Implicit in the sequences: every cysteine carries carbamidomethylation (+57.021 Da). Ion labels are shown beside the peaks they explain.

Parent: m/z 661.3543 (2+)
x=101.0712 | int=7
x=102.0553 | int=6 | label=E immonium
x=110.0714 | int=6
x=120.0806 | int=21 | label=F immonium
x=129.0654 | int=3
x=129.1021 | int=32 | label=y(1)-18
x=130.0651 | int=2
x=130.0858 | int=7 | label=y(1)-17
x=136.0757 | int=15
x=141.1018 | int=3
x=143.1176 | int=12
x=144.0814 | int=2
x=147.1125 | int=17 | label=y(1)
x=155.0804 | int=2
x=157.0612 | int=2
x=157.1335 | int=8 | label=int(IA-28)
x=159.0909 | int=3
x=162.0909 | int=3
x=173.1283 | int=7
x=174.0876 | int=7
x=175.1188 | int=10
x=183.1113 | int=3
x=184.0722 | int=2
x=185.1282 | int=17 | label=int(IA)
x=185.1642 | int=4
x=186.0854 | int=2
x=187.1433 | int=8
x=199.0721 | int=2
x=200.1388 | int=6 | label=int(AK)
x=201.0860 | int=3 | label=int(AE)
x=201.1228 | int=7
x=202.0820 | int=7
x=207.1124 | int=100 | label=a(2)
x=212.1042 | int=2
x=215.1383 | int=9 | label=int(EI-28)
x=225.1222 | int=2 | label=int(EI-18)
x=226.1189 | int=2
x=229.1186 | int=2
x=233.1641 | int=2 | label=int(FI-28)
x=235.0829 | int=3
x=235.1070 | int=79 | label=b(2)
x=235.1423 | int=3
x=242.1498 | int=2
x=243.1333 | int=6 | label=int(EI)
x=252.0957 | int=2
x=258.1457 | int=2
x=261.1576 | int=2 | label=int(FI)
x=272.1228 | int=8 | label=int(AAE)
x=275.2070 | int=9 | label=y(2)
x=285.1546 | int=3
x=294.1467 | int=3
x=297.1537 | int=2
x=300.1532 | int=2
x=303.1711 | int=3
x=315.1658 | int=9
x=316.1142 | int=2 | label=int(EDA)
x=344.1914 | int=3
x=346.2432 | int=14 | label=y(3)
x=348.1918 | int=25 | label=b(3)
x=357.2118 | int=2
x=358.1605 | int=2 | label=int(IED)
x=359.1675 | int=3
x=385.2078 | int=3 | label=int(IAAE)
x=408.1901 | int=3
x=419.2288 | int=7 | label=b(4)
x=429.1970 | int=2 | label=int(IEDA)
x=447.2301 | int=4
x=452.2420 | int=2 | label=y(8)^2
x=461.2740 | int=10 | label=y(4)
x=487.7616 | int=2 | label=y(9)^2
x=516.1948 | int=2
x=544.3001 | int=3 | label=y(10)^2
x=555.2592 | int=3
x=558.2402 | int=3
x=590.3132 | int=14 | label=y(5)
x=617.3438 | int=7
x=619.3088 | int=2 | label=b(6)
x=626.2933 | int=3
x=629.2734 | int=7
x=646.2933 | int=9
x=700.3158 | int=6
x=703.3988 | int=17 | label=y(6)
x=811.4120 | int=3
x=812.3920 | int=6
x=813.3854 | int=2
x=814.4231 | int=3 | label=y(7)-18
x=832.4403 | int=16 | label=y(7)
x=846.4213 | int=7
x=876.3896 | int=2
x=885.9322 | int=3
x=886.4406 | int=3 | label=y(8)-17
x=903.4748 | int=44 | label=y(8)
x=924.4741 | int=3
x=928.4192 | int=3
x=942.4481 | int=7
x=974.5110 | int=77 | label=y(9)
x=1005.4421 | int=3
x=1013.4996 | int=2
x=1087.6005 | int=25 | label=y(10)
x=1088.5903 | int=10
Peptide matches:
1. SFIAAEIEDAKK (very strong, 99%)
PTMs: none
Elemental formula: C59H96N14O20
Precursor mass error: +1.1 ppm
Explained intensity: 70%
Backbone bonds with an ion: 10 of 11
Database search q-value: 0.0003
Measured neutral mass: 1320.694 Da
Order taken from the database: S1-F2
Likely also present: NSLESYAFNM(+15.99)K/2 at m/z 660.30, with b(2) 202.0820, y(2) 294.1467, b(3) 315.1658, y(3) 408.1901, y(4) 555.2592, y(5) 626.2933, y(7) 876.3896

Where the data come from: Enzyme: trypsin. Instrument and fragmentation method: Q Exactive, HCD.